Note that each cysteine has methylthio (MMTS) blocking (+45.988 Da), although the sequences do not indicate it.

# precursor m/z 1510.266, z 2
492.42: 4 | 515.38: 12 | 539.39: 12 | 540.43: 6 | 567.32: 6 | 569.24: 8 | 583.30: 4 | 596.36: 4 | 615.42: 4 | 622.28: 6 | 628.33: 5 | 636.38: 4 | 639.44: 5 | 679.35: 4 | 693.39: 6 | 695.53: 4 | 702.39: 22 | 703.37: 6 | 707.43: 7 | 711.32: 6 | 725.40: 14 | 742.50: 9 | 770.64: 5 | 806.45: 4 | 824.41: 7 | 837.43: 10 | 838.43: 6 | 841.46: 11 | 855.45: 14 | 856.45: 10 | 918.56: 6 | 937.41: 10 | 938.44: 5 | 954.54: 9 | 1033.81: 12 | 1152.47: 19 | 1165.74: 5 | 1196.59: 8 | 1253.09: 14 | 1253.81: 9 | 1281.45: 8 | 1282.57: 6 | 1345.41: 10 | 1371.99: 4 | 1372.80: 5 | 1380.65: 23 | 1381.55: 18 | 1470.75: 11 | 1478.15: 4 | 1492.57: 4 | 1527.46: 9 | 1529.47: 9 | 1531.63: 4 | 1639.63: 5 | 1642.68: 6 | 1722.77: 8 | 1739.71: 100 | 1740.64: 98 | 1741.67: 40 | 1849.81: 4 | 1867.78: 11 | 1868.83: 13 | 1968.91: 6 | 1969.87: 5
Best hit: SGDAAIINLVPTKPLCVESFSEYPPLGR
Posterior probability: 99%
Molecular formula: C135H215N33O41S2
Intensity explained: 70%
Measured neutral mass: 3018.517 Da
Order not shown by the fragments: S1-A4, A5-I6, E18-F20, S21-E22, P24-R28
Annotated peaks:
  539.39 y5+
  702.39 y6+
  918.56 y8+
  1281.45 y11+
  1380.65 y12+
  1529.47 y13+
  1642.68 y14+
  1739.71 y15+
  1867.78 y16+
  1968.91 y17+
  1196.59 y21++
  1253.09 y22++
  1345.41 y24++
  515.38 b6+
  628.33 b7+
  742.50 b8+
  855.45 b9+
  954.54 b10+
  1722.77 y15-NH3+
  725.40 b8-NH3+
  837.43 b9-H2O+
  937.41 b10-NH3+
  1152.47 y10+ or b12+
  540.43 y5+ iso1
  703.37 y6+ iso1
  856.45 b9+ iso1
  938.44 b10-NH3+ iso1
  1282.57 y11+ iso1
  1381.55 y12+ iso1
  1740.64 y15+ iso1
  1868.83 y16+ iso1
  1969.87 y17+ iso1

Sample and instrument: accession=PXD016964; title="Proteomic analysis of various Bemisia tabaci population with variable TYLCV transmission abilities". The specimen is from Bemisia tabaci. Sample conditions: material: whole adult insects; medium: cotton seedlings. The sample was digested using trypsin. Measurements were performed with LTQ Orbitrap Velos as the instrument. MS2 resolution: low (0.5 m/z tolerance).